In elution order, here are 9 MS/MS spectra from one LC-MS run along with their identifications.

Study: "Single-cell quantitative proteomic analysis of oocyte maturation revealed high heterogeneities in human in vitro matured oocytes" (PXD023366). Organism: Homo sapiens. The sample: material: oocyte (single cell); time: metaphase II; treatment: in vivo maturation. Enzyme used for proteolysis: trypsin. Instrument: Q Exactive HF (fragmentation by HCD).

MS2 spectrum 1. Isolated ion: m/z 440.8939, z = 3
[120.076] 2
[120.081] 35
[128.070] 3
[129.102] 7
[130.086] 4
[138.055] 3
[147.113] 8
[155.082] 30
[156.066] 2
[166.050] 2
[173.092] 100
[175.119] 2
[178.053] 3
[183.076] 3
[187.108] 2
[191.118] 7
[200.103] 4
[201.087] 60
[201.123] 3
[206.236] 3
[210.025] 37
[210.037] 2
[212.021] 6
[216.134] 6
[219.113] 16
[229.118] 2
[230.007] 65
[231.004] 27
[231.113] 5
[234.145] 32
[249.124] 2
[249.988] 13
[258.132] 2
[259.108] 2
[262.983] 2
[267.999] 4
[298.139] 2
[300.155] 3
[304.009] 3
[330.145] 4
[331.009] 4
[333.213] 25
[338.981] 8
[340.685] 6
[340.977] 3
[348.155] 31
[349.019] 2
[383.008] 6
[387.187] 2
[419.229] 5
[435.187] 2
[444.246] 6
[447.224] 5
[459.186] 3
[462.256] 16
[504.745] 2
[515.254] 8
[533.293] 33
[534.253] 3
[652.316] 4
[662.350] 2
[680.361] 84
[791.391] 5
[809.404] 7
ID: AQLDLQHPQDR, good, 90%
Peak assignments:
[120.076] 2 ?
[120.081] 35 ?
[128.070] 3 ?
[129.102] 7 ?
[130.086] 4 ?
[138.055] 3 ?
[147.113] 8 ?
[155.082] 30 ?
[156.066] 2 ?
[166.050] 2 ?
[173.092] 100 ?
[175.119] 2 y1
[178.053] 3 ?
[183.076] 3 b2-NH3
[187.108] 2 ?
[191.118] 7 ?
[200.103] 4 b2
[201.087] 60 ?
[201.123] 3 ?
[206.236] 3 ?
[210.025] 37 ?
[210.037] 2 ?
[212.021] 6 ?
[216.134] 6 ?
[219.113] 16 ?
[229.118] 2 ?
[230.007] 65 ?
[231.004] 27 ?
[231.113] 5 ?
[234.145] 32 ?
[249.124] 2 y4-H2O 2+
[249.988] 13 ?
[258.132] 2 y4 2+
[259.108] 2 ?
[262.983] 2 ?
[267.999] 4 ?
[298.139] 2 ?
[300.155] 3 ?
[304.009] 3 ?
[330.145] 4 ?
[331.009] 4 ?
[333.213] 25 ?
[338.981] 8 ?
[340.685] 6 ?
[340.977] 3 ?
[348.155] 31 ?
[349.019] 2 ?
[383.008] 6 ?
[387.187] 2 ?
[419.229] 5 ?
[435.187] 2 ?
[444.246] 6 ?
[447.224] 5 ?
[459.186] 3 ?
[462.256] 16 ?
[504.745] 2 y8 2+
[515.254] 8 y4
[533.293] 33 ?
[534.253] 3 ?
[652.316] 4 y5
[662.350] 2 ?
[680.361] 84 ?
[791.391] 5 ?
[809.404] 7 ?

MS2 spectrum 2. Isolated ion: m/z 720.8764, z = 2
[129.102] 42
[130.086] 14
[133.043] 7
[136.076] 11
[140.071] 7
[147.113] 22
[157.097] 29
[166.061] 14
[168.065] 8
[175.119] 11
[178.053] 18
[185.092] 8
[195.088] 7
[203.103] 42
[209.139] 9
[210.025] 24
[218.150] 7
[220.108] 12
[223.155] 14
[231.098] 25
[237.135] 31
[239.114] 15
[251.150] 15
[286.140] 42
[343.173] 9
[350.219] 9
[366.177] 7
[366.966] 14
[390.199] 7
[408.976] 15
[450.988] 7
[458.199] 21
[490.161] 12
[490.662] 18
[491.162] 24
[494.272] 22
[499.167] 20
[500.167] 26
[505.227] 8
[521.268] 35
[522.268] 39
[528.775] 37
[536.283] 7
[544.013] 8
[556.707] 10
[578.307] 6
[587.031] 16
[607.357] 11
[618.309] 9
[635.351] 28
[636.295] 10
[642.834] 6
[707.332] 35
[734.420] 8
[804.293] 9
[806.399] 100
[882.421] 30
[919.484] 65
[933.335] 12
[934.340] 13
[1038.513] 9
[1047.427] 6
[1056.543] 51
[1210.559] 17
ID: GVEVHIVADATSSR, firm, 99%
Peak assignments:
[129.102] 42 a2
[130.086] 14 ?
[133.043] 7 ?
[136.076] 11 ?
[140.071] 7 ?
[147.113] 22 ?
[157.097] 29 b2
[166.061] 14 ?
[168.065] 8 ?
[175.119] 11 y1
[178.053] 18 ?
[185.092] 8 ?
[195.088] 7 ?
[203.103] 42 ?
[209.139] 9 int(VH-CO)
[210.025] 24 ?
[218.150] 7 ?
[220.108] 12 ?
[223.155] 14 int(HI-CO)
[231.098] 25 ?
[237.135] 31 int(VH)
[239.114] 15 ?
[251.150] 15 int(HI)
[286.140] 42 b3
[343.173] 9 ?
[350.219] 9 int(VHI)
[366.177] 7 int(EVH)
[366.966] 14 ?
[390.199] 7 ?
[408.976] 15 ?
[450.988] 7 ?
[458.199] 21 ?
[490.161] 12 ?
[490.662] 18 ?
[491.162] 24 ?
[494.272] 22 a5
[499.167] 20 ?
[500.167] 26 ?
[505.227] 8 ?
[521.268] 35 y5
[522.268] 39 b5
[528.775] 37 y10 2+
[536.283] 7 ?
[544.013] 8 ?
[556.707] 10 ?
[578.307] 6 y11 2+
[587.031] 16 ?
[607.357] 11 a6
[618.309] 9 ?
[635.351] 28 b6
[636.295] 10 y6
[642.834] 6 y12 2+
[707.332] 35 y7
[734.420] 8 b7
[804.293] 9 ?
[806.399] 100 y8
[882.421] 30 ?
[919.484] 65 y9
[933.335] 12 ?
[934.340] 13 ?
[1038.513] 9 ?
[1047.427] 6 ?
[1056.543] 51 y10
[1210.559] 17 ?

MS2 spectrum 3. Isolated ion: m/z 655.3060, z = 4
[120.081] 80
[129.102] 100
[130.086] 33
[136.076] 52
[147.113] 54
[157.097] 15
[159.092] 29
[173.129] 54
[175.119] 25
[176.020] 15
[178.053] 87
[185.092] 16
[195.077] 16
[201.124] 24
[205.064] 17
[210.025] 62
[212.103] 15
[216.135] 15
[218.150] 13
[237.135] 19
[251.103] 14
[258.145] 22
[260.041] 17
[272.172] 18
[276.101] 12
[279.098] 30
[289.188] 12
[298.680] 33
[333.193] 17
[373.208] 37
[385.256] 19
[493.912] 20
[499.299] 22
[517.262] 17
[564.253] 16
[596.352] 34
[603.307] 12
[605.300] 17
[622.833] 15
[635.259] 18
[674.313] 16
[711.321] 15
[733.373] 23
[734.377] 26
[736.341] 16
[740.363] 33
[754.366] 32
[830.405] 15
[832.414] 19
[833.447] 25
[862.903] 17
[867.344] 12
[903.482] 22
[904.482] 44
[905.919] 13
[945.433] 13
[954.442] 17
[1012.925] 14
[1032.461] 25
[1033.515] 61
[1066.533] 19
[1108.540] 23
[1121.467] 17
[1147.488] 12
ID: NPTNHFPSSEGDSSKPSLMSNAWK, good, 90%
Peak assignments:
[120.081] 80 imm F
[129.102] 100 y1-H2O
[130.086] 33 y1-NH3
[136.076] 52 ?
[147.113] 54 y1
[157.097] 15 ?
[159.092] 29 imm W
[173.129] 54 ?
[175.119] 25 ?
[176.020] 15 ?
[178.053] 87 ?
[185.092] 16 ?
[195.077] 16 b2-NH3
[201.124] 24 ?
[205.064] 17 ?
[210.025] 62 ?
[212.103] 15 b2
[216.135] 15 ?
[218.150] 13 ?
[237.135] 19 ?
[251.103] 14 ?
[258.145] 22 ?
[260.041] 17 ?
[272.172] 18 ?
[276.101] 12 ?
[279.098] 30 ?
[289.188] 12 ?
[298.680] 33 ?
[333.193] 17 y2
[373.208] 37 ?
[385.256] 19 ?
[493.912] 20 ?
[499.299] 22 ?
[517.262] 17 y9 2+
[564.253] 16 b5
[596.352] 34 ?
[603.307] 12 ?
[605.300] 17 y5
[622.833] 15 ?
[635.259] 18 ?
[674.313] 16 ?
[711.321] 15 b6
[733.373] 23 ?
[734.377] 26 ?
[736.341] 16 y6
[740.363] 33 ?
[754.366] 32 y14 2+
[830.405] 15 ?
[832.414] 19 ?
[833.447] 25 ?
[862.903] 17 ?
[867.344] 12 ?
[903.482] 22 ?
[904.482] 44 ?
[905.919] 13 y17 2+
[945.433] 13 y18-H2O 2+
[954.442] 17 y18 2+
[1012.925] 14 ?
[1032.461] 25 ?
[1033.515] 61 y9
[1066.533] 19 ?
[1108.540] 23 ?
[1121.467] 17 ?
[1147.488] 12 ?
Probable co-eluting peptide: SLGM[+15.9949]AVEDTVAAK (2+), giving 201.124 b2 | 218.150 y2 | 258.145 b3 | 289.188 y3 | 733.373 y7 | 903.482 y9

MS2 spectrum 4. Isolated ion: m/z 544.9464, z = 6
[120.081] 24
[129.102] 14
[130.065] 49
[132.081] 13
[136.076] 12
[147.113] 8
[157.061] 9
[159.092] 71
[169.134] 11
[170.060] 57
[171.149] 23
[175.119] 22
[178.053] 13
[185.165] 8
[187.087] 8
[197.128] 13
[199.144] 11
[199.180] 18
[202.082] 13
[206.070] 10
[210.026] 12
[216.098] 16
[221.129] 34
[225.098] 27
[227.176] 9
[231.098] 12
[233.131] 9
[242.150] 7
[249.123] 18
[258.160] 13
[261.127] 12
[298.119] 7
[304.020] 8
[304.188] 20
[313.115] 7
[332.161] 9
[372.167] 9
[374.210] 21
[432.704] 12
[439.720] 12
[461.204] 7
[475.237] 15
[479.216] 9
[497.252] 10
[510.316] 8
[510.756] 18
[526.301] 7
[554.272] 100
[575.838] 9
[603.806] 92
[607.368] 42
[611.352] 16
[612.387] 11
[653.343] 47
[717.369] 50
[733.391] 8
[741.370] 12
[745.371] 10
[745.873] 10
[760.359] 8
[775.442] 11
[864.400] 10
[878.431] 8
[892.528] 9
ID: TFTELSNENSALHEVYAHAVLGHHPHVVR, good, 90%
Peak assignments:
[120.081] 24 imm F
[129.102] 14 ?
[130.065] 49 ?
[132.081] 13 ?
[136.076] 12 imm Y
[147.113] 8 ?
[157.061] 9 ?
[159.092] 71 ?
[169.134] 11 ?
[170.060] 57 ?
[171.149] 23 ?
[175.119] 22 y1
[178.053] 13 ?
[185.165] 8 ?
[187.087] 8 ?
[197.128] 13 ?
[199.144] 11 ?
[199.180] 18 ?
[202.082] 13 ?
[206.070] 10 ?
[210.026] 12 ?
[216.098] 16 ?
[221.129] 34 a2
[225.098] 27 ?
[227.176] 9 ?
[231.098] 12 ?
[233.131] 9 ?
[242.150] 7 ?
[249.123] 18 b2
[258.160] 13 ?
[261.127] 12 ?
[298.119] 7 ?
[304.020] 8 ?
[304.188] 20 y5 2+
[313.115] 7 ?
[332.161] 9 b3-H2O
[372.167] 9 int(YAH)
[374.210] 21 ?
[432.704] 12 ?
[439.720] 12 ?
[461.204] 7 b4-H2O
[475.237] 15 ?
[479.216] 9 b4
[497.252] 10 ?
[510.316] 8 y4
[510.756] 18 ?
[526.301] 7 y9 2+
[554.272] 100 ?
[575.838] 9 y10 2+
[603.806] 92 ?
[607.368] 42 y5
[611.352] 16 y11 2+
[612.387] 11 ?
[653.343] 47 y17 3+
[717.369] 50 ?
[733.391] 8 ?
[741.370] 12 ?
[745.371] 10 ?
[745.873] 10 ?
[760.359] 8 ?
[775.442] 11 ?
[864.400] 10 ?
[878.431] 8 ?
[892.528] 9 ?

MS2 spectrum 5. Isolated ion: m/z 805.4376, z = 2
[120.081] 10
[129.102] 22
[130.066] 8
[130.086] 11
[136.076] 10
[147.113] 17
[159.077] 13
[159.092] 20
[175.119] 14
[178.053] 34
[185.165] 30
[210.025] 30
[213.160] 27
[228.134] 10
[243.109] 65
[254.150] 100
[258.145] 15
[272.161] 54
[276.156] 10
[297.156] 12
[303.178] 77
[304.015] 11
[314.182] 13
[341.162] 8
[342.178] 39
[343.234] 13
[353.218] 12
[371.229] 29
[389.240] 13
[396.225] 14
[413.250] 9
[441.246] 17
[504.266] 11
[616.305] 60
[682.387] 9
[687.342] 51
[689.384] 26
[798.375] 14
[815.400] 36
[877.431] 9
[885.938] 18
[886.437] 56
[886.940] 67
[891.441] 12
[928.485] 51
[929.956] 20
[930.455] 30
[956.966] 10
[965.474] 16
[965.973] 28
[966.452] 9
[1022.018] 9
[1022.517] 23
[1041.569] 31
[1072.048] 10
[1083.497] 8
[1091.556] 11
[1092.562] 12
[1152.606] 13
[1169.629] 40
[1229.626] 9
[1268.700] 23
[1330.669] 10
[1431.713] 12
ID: GGQVVQLLQAPTDQR, firm, 99%
Peak assignments:
[120.081] 10 ?
[129.102] 22 ?
[130.066] 8 ?
[130.086] 11 ?
[136.076] 10 ?
[147.113] 17 ?
[159.077] 13 ?
[159.092] 20 ?
[175.119] 14 y1
[178.053] 34 ?
[185.165] 30 ?
[210.025] 30 ?
[213.160] 27 ?
[228.134] 10 ?
[243.109] 65 b3
[254.150] 100 ?
[258.145] 15 ?
[272.161] 54 ?
[276.156] 10 ?
[297.156] 12 int(QAP)
[303.178] 77 y2
[304.015] 11 ?
[314.182] 13 a4
[341.162] 8 ?
[342.178] 39 b4
[343.234] 13 ?
[353.218] 12 ?
[371.229] 29 ?
[389.240] 13 ?
[396.225] 14 ?
[413.250] 9 a5
[441.246] 17 b5
[504.266] 11 ?
[616.305] 60 y5
[682.387] 9 b7
[687.342] 51 y6
[689.384] 26 ?
[798.375] 14 y7-NH3
[815.400] 36 y7
[877.431] 9 ?
[885.938] 18 ?
[886.437] 56 ?
[886.940] 67 ?
[891.441] 12 ?
[928.485] 51 y8
[929.956] 20 ?
[930.455] 30 ?
[956.966] 10 ?
[965.474] 16 ?
[965.973] 28 ?
[966.452] 9 ?
[1022.018] 9 ?
[1022.517] 23 ?
[1041.569] 31 y9
[1072.048] 10 ?
[1083.497] 8 ?
[1091.556] 11 ?
[1092.562] 12 ?
[1152.606] 13 y10-NH3
[1169.629] 40 y10
[1229.626] 9 ?
[1268.700] 23 y11
[1330.669] 10 ?
[1431.713] 12 ?

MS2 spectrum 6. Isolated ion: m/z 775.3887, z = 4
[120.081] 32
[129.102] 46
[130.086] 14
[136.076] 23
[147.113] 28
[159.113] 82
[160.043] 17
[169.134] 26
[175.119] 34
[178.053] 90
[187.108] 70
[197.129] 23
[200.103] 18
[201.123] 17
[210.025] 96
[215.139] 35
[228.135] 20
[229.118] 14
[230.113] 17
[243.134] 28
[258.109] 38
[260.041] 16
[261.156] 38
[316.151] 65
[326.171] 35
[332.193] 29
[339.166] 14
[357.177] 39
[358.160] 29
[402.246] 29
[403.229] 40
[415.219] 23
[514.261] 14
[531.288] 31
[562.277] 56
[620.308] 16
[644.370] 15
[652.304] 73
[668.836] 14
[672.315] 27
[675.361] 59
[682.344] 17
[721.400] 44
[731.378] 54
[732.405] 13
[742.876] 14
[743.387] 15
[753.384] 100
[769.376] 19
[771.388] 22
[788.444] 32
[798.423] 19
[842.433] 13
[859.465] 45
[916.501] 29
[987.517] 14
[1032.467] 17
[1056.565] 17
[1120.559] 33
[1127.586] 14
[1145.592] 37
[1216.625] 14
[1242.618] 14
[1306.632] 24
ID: SVEVQEVGTQGSPVEVQEAGTQQSLQAANK, firm, 99%
Peak assignments:
[120.081] 32 ?
[129.102] 46 y1-H2O
[130.086] 14 y1-NH3
[136.076] 23 ?
[147.113] 28 y1
[159.113] 82 a2
[160.043] 17 ?
[169.134] 26 ?
[175.119] 34 ?
[178.053] 90 ?
[187.108] 70 b2
[197.129] 23 ?
[200.103] 18 ?
[201.123] 17 ?
[210.025] 96 ?
[215.139] 35 ?
[228.135] 20 ?
[229.118] 14 ?
[230.113] 17 int(AGT)
[243.134] 28 ?
[258.109] 38 int(EAG)
[260.041] 16 ?
[261.156] 38 y2
[316.151] 65 b3
[326.171] 35 int(PVE)
[332.193] 29 y3
[339.166] 14 int(EVQ-H2O)
[357.177] 39 int(EVQ)
[358.160] 29 ?
[402.246] 29 ?
[403.229] 40 y4
[415.219] 23 b4
[514.261] 14 y5-NH3
[531.288] 31 y5
[562.277] 56 ?
[620.308] 16 ?
[644.370] 15 y6
[652.304] 73 ?
[668.836] 14 ?
[672.315] 27 b6
[675.361] 59 ?
[682.344] 17 int(PVEVQE)
[721.400] 44 ?
[731.378] 54 ?
[732.405] 13 ?
[742.876] 14 ?
[743.387] 15 ?
[753.384] 100 b7-H2O
[769.376] 19 ?
[771.388] 22 b7
[788.444] 32 ?
[798.423] 19 ?
[842.433] 13 y8-NH3
[859.465] 45 y8
[916.501] 29 ?
[987.517] 14 y9
[1032.467] 17 ?
[1056.565] 17 ?
[1120.559] 33 ?
[1127.586] 14 y11-H2O
[1145.592] 37 y11
[1216.625] 14 y12
[1242.618] 14 ?
[1306.632] 24 ?

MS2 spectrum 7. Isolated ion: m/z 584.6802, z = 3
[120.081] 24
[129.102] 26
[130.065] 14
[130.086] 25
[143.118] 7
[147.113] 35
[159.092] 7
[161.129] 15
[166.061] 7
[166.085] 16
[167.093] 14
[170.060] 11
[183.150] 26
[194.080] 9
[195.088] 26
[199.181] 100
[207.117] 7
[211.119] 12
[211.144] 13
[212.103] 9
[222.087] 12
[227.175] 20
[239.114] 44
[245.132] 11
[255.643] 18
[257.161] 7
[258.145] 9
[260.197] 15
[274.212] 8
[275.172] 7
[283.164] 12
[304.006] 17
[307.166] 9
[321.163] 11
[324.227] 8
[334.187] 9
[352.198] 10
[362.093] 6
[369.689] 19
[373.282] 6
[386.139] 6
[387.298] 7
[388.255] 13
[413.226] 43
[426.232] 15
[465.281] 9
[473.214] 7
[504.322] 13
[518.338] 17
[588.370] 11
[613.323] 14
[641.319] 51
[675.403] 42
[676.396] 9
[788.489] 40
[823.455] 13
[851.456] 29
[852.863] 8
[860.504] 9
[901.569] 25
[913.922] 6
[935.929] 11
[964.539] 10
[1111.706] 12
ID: QRQPMPIILSSLLQK, firm, 98%
Peak assignments:
[120.081] 24 ?
[129.102] 26 y1-H2O
[130.065] 14 ?
[130.086] 25 y1-NH3
[143.118] 7 ?
[147.113] 35 y1
[159.092] 7 ?
[161.129] 15 ?
[166.061] 7 ?
[166.085] 16 ?
[167.093] 14 ?
[170.060] 11 ?
[183.150] 26 ?
[194.080] 9 ?
[195.088] 26 ?
[199.181] 100 ?
[207.117] 7 b3 2+
[211.119] 12 ?
[211.144] 13 ?
[212.103] 9 ?
[222.087] 12 ?
[227.175] 20 ?
[239.114] 44 ?
[245.132] 11 ?
[255.643] 18 b4 2+
[257.161] 7 y2-H2O
[258.145] 9 y2-NH3
[260.197] 15 ?
[274.212] 8 ?
[275.172] 7 y2
[283.164] 12 ?
[304.006] 17 ?
[307.166] 9 ?
[321.163] 11 b5 2+
[324.227] 8 int(PII)
[334.187] 9 ?
[352.198] 10 ?
[362.093] 6 ?
[369.689] 19 b6 2+
[373.282] 6 ?
[386.139] 6 ?
[387.298] 7 ?
[388.255] 13 y3
[413.226] 43 b3
[426.232] 15 b7 2+
[465.281] 9 ?
[473.214] 7 ?
[504.322] 13 ?
[518.338] 17 ?
[588.370] 11 y5
[613.323] 14 a5
[641.319] 51 b5
[675.403] 42 y6
[676.396] 9 ?
[788.489] 40 y7
[823.455] 13 ?
[851.456] 29 b7
[852.863] 8 ?
[860.504] 9 ?
[901.569] 25 y8
[913.922] 6 ?
[935.929] 11 ?
[964.539] 10 b8
[1111.706] 12 y10

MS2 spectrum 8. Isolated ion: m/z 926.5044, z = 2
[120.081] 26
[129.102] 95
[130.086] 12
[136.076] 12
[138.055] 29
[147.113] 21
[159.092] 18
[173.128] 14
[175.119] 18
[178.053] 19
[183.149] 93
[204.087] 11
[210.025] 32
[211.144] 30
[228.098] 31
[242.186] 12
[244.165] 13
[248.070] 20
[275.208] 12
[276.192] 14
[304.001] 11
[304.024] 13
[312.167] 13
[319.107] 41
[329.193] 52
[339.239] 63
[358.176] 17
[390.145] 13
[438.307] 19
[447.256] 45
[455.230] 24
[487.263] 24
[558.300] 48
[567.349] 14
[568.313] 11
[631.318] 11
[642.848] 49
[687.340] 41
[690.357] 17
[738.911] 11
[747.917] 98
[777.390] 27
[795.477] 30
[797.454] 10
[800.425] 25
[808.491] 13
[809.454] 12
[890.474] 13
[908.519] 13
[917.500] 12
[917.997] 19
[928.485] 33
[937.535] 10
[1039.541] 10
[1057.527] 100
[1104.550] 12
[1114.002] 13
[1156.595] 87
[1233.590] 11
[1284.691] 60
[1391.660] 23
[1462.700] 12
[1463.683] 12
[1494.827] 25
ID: [-17.0265]-QFVPIKVEQIEAGTPGR, firm, 99%
Peak assignments:
[120.081] 26 imm F
[129.102] 95 ?
[130.086] 12 ?
[136.076] 12 ?
[138.055] 29 ?
[147.113] 21 ?
[159.092] 18 ?
[173.128] 14 ?
[175.119] 18 y1
[178.053] 19 ?
[183.149] 93 int(PI-CO)
[204.087] 11 ?
[210.025] 32 ?
[211.144] 30 int(PI)
[228.098] 31 ?
[242.186] 12 int(IK)
[244.165] 13 ?
[248.070] 20 ?
[275.208] 12 ?
[276.192] 14 ?
[304.001] 11 ?
[304.024] 13 ?
[312.167] 13 y3-NH3
[319.107] 41 ?
[329.193] 52 y3
[339.239] 63 int(PIK)
[358.176] 17 b3
[390.145] 13 ?
[438.307] 19 int(VPIK)
[447.256] 45 ?
[455.230] 24 b4
[487.263] 24 y5
[558.300] 48 y6
[567.349] 14 int(PIKVE)
[568.313] 11 b5
[631.318] 11 ?
[642.848] 49 y12 2+
[687.340] 41 y7
[690.357] 17 ?
[738.911] 11 y14-H2O 2+
[747.917] 98 y14 2+
[777.390] 27 ?
[795.477] 30 b7
[797.454] 10 y15 2+
[800.425] 25 y8
[808.491] 13 ?
[809.454] 12 ?
[890.474] 13 ?
[908.519] 13 ?
[917.500] 12 precursor-H2O 2+
[917.997] 19 precursor-NH3 2+
[928.485] 33 y9
[937.535] 10 ?
[1039.541] 10 ?
[1057.527] 100 y10
[1104.550] 12 ?
[1114.002] 13 ?
[1156.595] 87 y11
[1233.590] 11 ?
[1284.691] 60 y12
[1391.660] 23 ?
[1462.700] 12 ?
[1463.683] 12 ?
[1494.827] 25 y14

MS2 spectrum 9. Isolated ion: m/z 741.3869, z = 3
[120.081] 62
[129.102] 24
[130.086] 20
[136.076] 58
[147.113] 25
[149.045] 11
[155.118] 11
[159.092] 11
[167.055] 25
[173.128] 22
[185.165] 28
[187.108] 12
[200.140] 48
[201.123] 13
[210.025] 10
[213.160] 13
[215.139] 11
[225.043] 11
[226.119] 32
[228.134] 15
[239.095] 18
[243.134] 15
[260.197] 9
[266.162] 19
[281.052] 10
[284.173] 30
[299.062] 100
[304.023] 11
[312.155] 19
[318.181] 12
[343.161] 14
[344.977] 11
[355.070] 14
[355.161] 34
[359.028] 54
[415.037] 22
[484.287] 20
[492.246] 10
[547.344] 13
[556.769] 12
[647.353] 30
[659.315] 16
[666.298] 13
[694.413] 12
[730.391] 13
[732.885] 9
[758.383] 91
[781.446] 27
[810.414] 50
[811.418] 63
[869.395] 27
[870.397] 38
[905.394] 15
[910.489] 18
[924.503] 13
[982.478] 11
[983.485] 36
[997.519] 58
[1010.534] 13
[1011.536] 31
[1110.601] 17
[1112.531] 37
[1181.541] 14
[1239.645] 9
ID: KGNFPDVPQELSESFSSLLK, firm, 99%
Peak assignments:
[120.081] 62 imm F
[129.102] 24 y1-H2O
[130.086] 20 y1-NH3
[136.076] 58 ?
[147.113] 25 y1
[149.045] 11 ?
[155.118] 11 ?
[159.092] 11 ?
[167.055] 25 ?
[173.128] 22 ?
[185.165] 28 ?
[187.108] 12 ?
[200.140] 48 ?
[201.123] 13 ?
[210.025] 10 ?
[213.160] 13 ?
[215.139] 11 ?
[225.043] 11 ?
[226.119] 32 ?
[228.134] 15 ?
[239.095] 18 ?
[243.134] 15 ?
[260.197] 9 y2
[266.162] 19 ?
[281.052] 10 ?
[284.173] 30 ?
[299.062] 100 ?
[304.023] 11 ?
[312.155] 19 int(PDV)
[318.181] 12 ?
[343.161] 14 ?
[344.977] 11 ?
[355.070] 14 ?
[355.161] 34 int(PQE)
[359.028] 54 ?
[415.037] 22 ?
[484.287] 20 ?
[492.246] 10 b9 2+
[547.344] 13 y5
[556.769] 12 b10 2+
[647.353] 30 ?
[659.315] 16 b6
[666.298] 13 ?
[694.413] 12 y6
[730.391] 13 a7
[732.885] 9 y13 2+
[758.383] 91 b7
[781.446] 27 y7
[810.414] 50 ?
[811.418] 63 ?
[869.395] 27 ?
[870.397] 38 ?
[905.394] 15 ?
[910.489] 18 y8
[924.503] 13 ?
[982.478] 11 ?
[983.485] 36 b9
[997.519] 58 y9
[1010.534] 13 ?
[1011.536] 31 ?
[1110.601] 17 y10
[1112.531] 37 b10
[1181.541] 14 ?
[1239.645] 9 y11